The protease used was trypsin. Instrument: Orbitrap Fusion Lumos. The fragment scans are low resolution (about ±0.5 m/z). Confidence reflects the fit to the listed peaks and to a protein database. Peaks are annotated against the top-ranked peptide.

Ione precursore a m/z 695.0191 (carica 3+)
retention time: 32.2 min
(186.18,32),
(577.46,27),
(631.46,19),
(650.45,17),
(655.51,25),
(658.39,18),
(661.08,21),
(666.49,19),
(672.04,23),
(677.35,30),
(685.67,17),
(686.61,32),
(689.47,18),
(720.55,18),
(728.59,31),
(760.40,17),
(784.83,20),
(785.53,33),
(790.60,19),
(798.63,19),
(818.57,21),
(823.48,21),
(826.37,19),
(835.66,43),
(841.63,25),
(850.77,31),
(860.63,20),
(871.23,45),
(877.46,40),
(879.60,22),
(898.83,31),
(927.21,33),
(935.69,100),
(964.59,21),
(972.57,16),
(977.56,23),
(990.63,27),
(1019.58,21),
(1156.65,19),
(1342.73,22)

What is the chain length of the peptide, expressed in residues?
Residue count: 20.

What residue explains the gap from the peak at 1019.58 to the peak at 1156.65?
The gap comes to 137.07. The residue that fits is histidine (H), residue mass 137.06.

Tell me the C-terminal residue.
K, that is, lysine.

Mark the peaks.
577.46: y5+
1019.58: y10+
1156.65: y11+
1342.73: y13+
672.04: y13++
728.59: y14++
784.83: y15++
835.66: y16++
871.23: y17++
935.69: y18++
798.63: b8+
631.46: y6-NH3+
186.18: a2+
689.47: parent-H2O+++

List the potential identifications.
NVEATILGEHGDAQAPVFSK
Conf.: secure

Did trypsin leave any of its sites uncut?
None present.